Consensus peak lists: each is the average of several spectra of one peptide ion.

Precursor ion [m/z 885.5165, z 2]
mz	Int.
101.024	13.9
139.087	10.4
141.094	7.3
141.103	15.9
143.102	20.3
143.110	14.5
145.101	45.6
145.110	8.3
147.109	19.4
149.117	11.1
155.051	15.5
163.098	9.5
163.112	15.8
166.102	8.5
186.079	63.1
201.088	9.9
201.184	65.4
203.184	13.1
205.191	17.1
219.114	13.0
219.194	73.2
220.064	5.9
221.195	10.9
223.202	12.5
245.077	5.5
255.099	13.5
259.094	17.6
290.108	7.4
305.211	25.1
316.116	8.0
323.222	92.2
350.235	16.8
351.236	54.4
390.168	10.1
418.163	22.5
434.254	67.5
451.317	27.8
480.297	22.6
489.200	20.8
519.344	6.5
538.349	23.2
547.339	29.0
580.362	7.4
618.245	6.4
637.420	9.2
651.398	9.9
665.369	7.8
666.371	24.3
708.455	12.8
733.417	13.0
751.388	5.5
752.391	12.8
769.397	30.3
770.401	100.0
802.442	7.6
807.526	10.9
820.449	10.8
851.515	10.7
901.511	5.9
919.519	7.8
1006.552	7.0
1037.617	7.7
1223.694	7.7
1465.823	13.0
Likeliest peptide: (+304.21)-EIWSVSLAEK(+304.21)
Estimated confidence: very high, 99%
Modifications: an iTRAQ 8-plex tag on the N-terminus and an iTRAQ 8-plex tag on K10
Cleavages seen: 9 of 9
Protein: Outer membrane protein assembly factor BamB (bamB, P77774)
Location: 91-100
Taxon: Escherichia coli
Residues whose order the peaks leave open: none
Marked peaks: 305.21 whole tag, 434.25 b1, 451.32 y1, 519.34 a2, 547.34 b2, 580.36 y2, 651.40 y3, 733.42 b3, 802.44 b4-H2O, 820.45 b4, 851.52 y5, 901.51 b5-H2O, 919.52 b5, 1006.55 b6, 1037.62 y7, 1223.69 y8

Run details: Sample: Escherichia coli. For these spectra the fragmentation method was HCD.